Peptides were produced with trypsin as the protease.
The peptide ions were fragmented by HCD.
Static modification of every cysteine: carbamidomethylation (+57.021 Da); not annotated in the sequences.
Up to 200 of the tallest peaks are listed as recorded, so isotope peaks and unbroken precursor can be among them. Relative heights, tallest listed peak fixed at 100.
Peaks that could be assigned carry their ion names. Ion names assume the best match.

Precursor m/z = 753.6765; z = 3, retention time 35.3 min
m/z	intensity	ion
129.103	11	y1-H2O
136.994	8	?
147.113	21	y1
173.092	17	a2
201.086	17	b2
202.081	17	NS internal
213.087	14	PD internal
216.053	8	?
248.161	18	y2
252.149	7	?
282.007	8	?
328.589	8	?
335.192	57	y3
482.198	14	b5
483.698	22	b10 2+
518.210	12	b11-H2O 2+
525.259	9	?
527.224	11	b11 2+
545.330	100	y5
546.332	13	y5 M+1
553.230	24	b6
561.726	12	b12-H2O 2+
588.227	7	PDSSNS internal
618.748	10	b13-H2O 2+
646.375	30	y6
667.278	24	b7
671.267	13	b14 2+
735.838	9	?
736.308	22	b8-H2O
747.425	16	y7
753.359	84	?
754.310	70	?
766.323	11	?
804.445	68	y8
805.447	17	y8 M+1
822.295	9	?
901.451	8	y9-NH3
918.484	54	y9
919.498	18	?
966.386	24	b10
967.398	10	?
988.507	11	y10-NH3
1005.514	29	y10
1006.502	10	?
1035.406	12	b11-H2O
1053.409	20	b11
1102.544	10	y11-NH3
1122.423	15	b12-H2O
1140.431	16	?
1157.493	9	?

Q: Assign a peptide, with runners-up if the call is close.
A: AEGSHANSPDSSNSNGTTPISTK 0.99

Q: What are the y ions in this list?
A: y1, y2, y3, y5, y6, y7, y8, y9 and y10.

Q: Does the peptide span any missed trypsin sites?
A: Missed cleavages: none.